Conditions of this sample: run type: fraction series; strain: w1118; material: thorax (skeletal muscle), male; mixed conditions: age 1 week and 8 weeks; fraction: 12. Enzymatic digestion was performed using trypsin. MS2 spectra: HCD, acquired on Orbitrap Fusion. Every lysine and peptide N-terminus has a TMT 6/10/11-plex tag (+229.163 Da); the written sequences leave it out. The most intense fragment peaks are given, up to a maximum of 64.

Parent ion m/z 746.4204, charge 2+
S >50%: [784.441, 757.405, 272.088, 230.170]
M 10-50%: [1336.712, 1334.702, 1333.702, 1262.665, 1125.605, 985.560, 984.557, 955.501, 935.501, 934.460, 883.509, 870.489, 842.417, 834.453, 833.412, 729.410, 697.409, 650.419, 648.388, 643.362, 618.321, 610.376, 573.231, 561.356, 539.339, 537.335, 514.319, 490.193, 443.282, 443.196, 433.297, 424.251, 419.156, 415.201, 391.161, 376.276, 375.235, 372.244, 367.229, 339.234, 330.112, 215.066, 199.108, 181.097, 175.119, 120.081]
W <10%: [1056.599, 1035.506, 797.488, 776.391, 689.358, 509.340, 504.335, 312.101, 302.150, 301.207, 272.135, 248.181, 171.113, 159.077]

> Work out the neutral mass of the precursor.
By the relation M = (m/z − 1.00728) × 2, M is 1490.826 Da.

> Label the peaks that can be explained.
120.08 -> immonium F | 175.12 -> y1 | 230.17 -> whole tag | 272.14 -> y2-17 | 339.23 -> a1 | 367.23 -> b1 | 424.25 -> b2 | 509.34 -> a3 | 537.34 -> b3 | 650.42 -> b4 | 797.49 -> b5 | 842.42 -> y7 | 955.50 -> y8 | 1056.60 -> b8 | 1125.61 -> y10

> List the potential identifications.
HGLIFTTGFNR [0.99]

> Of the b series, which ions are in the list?
b1, b2, b3, b4, b5 and b8.

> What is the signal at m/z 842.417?
At m/z 842.417: y7, corresponding to the last 7 residues (FTTGFNR), charge 1+.